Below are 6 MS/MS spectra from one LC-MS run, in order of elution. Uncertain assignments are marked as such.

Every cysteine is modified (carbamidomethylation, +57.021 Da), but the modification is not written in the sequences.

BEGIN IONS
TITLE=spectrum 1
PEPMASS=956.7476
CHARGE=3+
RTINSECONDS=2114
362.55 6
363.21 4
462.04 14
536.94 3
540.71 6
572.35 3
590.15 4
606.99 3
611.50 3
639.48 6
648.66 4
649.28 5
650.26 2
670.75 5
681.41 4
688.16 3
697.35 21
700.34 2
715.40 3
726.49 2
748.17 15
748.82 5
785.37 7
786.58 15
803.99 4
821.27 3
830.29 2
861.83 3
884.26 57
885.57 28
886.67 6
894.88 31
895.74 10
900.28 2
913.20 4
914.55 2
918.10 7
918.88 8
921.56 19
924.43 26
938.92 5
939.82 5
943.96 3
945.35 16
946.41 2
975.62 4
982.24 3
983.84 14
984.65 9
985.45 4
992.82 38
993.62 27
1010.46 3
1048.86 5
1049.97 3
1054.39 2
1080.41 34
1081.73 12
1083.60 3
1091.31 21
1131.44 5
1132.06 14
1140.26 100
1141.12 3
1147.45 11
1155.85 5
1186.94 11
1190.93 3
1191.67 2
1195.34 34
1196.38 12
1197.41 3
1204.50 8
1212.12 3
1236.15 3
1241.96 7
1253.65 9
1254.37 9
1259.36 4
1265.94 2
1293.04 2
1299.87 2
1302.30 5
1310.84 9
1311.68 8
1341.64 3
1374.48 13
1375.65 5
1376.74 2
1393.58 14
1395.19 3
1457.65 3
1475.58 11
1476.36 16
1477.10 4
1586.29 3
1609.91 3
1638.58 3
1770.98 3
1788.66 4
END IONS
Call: SCDVQPSSERLDTPSEPVPSSSSS[Phospho]PR
Reliability: low, 40%
Other contenders: SCDVQPSSERLDTPSEPVPSS[Phospho]SSSPR (very low, 20%); SCDVQPSSERLDTPSEPVPSSS[Phospho]SSPR (very low, 20%); SCDVQPSSERLDTPSEPVPSSSS[Phospho]SPR (very low, 10%)
Ion assignments for the leading candidate:
700.34: y_6
884.26: y_8
1080.41: y_10
1393.58: y_13
697.35: y_13^2+
748.17: y_14^2+
861.83: y_16^2+
939.82: y_17^2+
1140.26: y_21^2+
1253.65: y_23^2+
1310.84: y_24^2+
363.21: b_3
462.04: b_4
590.15: b_5
1259.36: b_11
1374.48: b_12
1475.58: b_13
1788.66: b_16
894.88: b_16^2+
992.82: b_18^2+
983.84: b_18-18^2+
786.58: b_14^2+ or y_8-98
885.57: y_9-98 or b_16-18^2+
1091.31: y_20^2+ or y_21-98^2+
1195.34: y_22-18^2+ or y_22-17^2+
924.43: p-98^3+
1375.65: b_12 isotope

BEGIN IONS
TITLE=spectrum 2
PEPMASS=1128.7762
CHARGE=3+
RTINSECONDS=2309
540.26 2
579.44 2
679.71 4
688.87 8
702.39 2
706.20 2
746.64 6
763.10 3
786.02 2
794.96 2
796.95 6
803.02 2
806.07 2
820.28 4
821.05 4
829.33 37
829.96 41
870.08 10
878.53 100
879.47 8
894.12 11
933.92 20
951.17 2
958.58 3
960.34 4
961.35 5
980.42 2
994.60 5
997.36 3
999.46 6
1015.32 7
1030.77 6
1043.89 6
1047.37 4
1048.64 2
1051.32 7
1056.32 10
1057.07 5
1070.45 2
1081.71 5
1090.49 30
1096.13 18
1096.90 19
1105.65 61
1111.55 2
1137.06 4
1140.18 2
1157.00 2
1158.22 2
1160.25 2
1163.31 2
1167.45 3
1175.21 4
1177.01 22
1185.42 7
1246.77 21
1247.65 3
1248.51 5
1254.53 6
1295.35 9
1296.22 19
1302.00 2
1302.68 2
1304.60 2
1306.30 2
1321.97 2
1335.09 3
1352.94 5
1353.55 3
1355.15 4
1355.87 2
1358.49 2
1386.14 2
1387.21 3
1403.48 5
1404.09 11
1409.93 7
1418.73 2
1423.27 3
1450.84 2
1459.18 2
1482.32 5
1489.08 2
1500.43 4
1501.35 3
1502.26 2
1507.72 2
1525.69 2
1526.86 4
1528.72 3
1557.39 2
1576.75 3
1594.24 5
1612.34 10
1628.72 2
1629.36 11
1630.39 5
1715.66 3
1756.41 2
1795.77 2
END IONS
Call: ASYQETDGYCPDLEPS[Phospho]DSEAEGEGSKETPR
Reliability: low, 40%
Other contenders: ASYQETDGYCPDLEPSDS[Phospho]EAEGEGSKETPR (very low, 35%); ASYQETDGYCPDLEPSDSEAEGEGSKET[Phospho]PR (very low, 15%); ASYQETDGYCPDLEPSDSEAEGEGS[Phospho]KETPR (very low, 5%)
Ion assignments for the leading candidate:
960.34: y_9
829.96: y_15^2+
878.53: y_16^2+
1105.65: y_20^2+
1295.35: y_23^2+
1015.32: b_9
1629.36: b_14
894.12: y_17-98^2+
933.92: y_17-18^2+
1246.77: y_23-98^2+
997.36: b_9-18
1254.53: b_11-18
1795.77: b_16-98
1096.13: p-98^3+
1630.39: b_14 isotope

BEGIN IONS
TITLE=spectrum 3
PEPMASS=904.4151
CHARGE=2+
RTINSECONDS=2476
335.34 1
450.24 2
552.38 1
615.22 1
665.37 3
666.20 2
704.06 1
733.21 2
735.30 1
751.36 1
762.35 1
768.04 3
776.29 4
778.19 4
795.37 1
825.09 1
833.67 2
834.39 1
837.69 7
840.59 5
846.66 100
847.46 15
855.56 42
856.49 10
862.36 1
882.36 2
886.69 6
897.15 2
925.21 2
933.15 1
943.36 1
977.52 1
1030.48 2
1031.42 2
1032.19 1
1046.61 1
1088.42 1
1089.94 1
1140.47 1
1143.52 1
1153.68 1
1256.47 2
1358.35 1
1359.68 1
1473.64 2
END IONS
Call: AAMYDIISS[Phospho]PTKDSTK
Reliability: fairly high, 90%
Other contenders: nothing close
Monoisotopic mass: 1806.8111 Da | Precursor mass error: +2.5 ppm | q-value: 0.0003
Ion assignments:
776.29: y_7
768.04: y_13^2+
665.37: b_6
778.19: b_7
1473.64: b_13
855.56: p-98^2+

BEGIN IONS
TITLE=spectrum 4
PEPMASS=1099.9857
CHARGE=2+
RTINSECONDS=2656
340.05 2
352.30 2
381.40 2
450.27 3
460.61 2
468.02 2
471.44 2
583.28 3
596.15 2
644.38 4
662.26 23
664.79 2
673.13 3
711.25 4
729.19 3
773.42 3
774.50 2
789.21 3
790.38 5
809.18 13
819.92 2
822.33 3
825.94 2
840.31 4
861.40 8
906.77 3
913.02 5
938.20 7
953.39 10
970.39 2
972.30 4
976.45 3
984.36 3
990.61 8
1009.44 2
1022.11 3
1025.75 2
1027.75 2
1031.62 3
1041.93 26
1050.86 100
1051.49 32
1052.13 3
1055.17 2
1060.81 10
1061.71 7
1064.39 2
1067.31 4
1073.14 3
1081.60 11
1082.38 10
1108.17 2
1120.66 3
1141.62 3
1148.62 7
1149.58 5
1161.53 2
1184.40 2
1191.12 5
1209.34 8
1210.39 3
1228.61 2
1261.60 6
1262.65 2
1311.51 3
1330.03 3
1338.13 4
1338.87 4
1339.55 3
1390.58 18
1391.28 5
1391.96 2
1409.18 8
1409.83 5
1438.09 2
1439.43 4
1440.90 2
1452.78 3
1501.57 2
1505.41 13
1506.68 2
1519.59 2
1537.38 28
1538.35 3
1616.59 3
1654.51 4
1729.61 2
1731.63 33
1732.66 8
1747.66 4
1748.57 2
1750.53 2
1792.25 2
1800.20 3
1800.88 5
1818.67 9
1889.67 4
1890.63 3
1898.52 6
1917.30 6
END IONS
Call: HYS[Phospho]PEDELSAEAQPIAAYK
Reliability: high, 99%
Other contenders: nothing close
Monoisotopic mass: 2197.9569 Da | Precursor mass error: -0.0 ppm
Ion assignments:
662.26: y_6
790.38: y_7
861.40: y_8
990.61: y_9
1148.62: y_11
1261.60: y_12
1390.58: y_13
1505.41: y_14
1731.63: y_16
468.02: b_3
809.18: b_6
938.20: b_7
1209.34: b_10
1537.38: b_13
1747.66: b_15
1818.67: b_16
1889.67: b_17
644.38: y_6-18
773.42: y_7-17
596.15: b_5-98
711.25: b_6-98
840.31: b_7-98
953.39: b_8-98
1311.51: b_12-98
1391.28: b_12-18
1439.43: b_13-98
1519.59: b_13-18
1729.61: b_15-18
1050.86: p-98^2+
774.50: y_7-17 isotope
1149.58: y_11 isotope
1210.39: b_10 isotope
1262.65: y_12 isotope
1538.35: b_13 isotope
1732.66: y_16 isotope
1748.57: b_15 isotope
1890.63: b_17 isotope

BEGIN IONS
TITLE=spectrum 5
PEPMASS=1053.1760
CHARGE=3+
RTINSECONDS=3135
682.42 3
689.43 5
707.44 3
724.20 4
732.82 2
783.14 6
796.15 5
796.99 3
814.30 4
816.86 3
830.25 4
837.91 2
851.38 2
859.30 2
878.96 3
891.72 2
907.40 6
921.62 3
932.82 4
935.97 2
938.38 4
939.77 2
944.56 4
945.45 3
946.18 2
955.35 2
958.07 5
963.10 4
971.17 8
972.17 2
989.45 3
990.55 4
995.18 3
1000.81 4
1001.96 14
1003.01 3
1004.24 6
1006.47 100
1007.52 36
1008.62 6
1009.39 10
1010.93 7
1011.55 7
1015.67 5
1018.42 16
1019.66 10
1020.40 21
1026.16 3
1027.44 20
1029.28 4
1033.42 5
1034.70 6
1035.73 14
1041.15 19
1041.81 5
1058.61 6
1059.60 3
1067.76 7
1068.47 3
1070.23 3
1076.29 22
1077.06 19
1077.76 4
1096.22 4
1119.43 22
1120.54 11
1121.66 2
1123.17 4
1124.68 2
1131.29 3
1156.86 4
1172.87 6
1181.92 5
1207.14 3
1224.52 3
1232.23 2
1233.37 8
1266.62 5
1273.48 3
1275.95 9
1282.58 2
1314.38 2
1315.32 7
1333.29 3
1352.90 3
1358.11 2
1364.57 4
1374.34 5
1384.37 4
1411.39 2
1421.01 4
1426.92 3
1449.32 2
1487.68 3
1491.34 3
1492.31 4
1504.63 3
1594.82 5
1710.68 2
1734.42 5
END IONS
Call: SKAPGS[Phospho]PVSSLSADQASSSTLLPLNSGEFSR
Reliability: very low, 30%
Other contenders: SKAPGSPVSSLS[Phospho]ADQASSSTLLPLNSGEFSR (very low, 20%); S[Phospho]KAPGSPVSSLSADQASSSTLLPLNSGEFSR (very low, 15%); SKAPGSPVSS[Phospho]LSADQASSSTLLPLNSGEFSR (very low, 5%)
Ion assignments for the leading candidate:
682.42: y_6
1006.47: y_9
1119.43: y_10
1594.82: y_15
1275.95: y_25^2+
1364.57: b_14
1018.42: y_30-18^3+
971.17: b_21-98^2+
1027.44: b_22-98^2+
1076.29: b_23-98^2+
1233.37: b_26-98^2+
1007.52: y_9 isotope
1120.54: y_10 isotope

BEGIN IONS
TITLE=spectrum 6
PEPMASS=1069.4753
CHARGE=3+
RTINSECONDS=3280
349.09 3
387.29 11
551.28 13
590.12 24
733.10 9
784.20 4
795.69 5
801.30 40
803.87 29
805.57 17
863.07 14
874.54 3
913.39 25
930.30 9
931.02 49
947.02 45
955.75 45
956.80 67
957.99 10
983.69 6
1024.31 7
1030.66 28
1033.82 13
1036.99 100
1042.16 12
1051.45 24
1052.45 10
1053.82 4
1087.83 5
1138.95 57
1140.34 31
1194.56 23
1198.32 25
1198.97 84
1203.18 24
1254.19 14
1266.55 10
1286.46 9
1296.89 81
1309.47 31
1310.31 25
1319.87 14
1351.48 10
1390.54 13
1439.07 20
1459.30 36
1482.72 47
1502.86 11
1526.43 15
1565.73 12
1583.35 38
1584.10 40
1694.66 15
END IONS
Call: [Gln->pyro-Glu]-QDITQLEESIRADTPS[Phospho]GDEQEPNGALDSK
Reliability: medium, 65%
Other contenders: [Gln->pyro-Glu]-QDITQLEESIRADT[Phospho]PSGDEQEPNGALDSK (very low, 25%)
Ion assignments for the leading candidate:
349.09: y_3
590.12: y_6
801.30: y_8
930.30: y_9
1526.43: y_14
863.07: y_16^2+
955.75: y_18^2+
1033.82: y_19^2+
1198.97: y_22^2+
1319.87: y_24^2+
956.80: y_26^3+
1140.34: b_10
1482.72: b_13
1138.95: b_20^2+
1309.47: b_23^2+
784.20: y_8-17
913.39: y_9-17
947.02: y_18-18^2+
1254.19: y_23-18^2+
551.28: b_5-18
1565.73: b_14-18
1194.56: b_21-18^2+
1203.18: b_22-98^2+ or b_21^2+
1036.99: p-98^3+

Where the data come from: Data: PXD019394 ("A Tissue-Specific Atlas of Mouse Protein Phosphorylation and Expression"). Sample source (organism): Mus musculus. The sample: run type: fraction series; material: testis; extract: phosphopeptides, SCX-IMAC enrichment; fraction: 7. The digestion used trypsin. Note that the data were acquired on LTQ Orbitrap with CID fragmentation. Low-resolution MS/MS; allow 0.5 m/z on fragment masses.